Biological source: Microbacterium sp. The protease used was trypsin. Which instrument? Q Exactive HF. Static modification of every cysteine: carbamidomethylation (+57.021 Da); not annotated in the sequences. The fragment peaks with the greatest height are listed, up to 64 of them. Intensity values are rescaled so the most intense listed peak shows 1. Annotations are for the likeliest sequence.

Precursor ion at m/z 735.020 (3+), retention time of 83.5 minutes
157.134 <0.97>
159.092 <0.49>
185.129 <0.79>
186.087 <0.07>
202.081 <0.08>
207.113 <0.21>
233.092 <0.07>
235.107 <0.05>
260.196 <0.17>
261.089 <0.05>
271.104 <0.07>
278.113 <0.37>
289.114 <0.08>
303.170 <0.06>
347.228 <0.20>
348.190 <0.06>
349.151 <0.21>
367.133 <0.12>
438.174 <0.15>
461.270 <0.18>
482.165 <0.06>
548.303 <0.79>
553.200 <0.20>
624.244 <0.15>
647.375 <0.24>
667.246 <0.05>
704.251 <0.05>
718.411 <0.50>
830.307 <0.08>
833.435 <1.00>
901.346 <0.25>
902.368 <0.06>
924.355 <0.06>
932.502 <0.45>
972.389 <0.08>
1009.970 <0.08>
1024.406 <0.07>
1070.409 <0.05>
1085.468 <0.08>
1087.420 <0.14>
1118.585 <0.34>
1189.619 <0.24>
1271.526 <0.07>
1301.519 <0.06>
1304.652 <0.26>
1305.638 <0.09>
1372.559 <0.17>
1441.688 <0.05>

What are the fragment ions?
m/z 260.196: y2 +IK
m/z 347.228: y3 +S
m/z 461.270: y4 +N
m/z 548.303: y5 +S
m/z 647.375: y6 +V
m/z 718.411: y7 +A
m/z 833.435: y8 +D
m/z 932.502: y9 +V
m/z 1118.585: y10 +W
m/z 1189.619: y11 +A
m/z 1304.652: y12 +D
m/z 1441.688: y13 +H
m/z 1009.970: y19++
m/z 185.129: b2 +IA
m/z 348.190: b3 +Y
m/z 1085.468: b11
m/z 1271.526: b12 +W
m/z 157.134: a2
m/z 186.087: internal-NA
m/z 202.081: internal-SN
m/z 207.113: internal-AY-CO
m/z 235.107: internal-AY
m/z 271.104: internal-SNS-H2O
m/z 278.113: internal-YN
m/z 289.114: internal-SNS
m/z 349.151: internal-AYN
m/z 367.133: internal-DGGH
m/z 159.092: immonium W

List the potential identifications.
IAYNADGGHDAWVDAVSNSIK
Confidence: firm

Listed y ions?
y2, y3, y4, y5, y6, y7, y8, y9, y10, y11, y12, y13 and y19.

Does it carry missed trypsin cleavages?
None were missed.

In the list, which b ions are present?
b2, b3, b11 and b12.

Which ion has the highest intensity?
Assignment for m/z 833.435: y8, i.e. the last 8 residues (DAVSNSIK), charge 1+.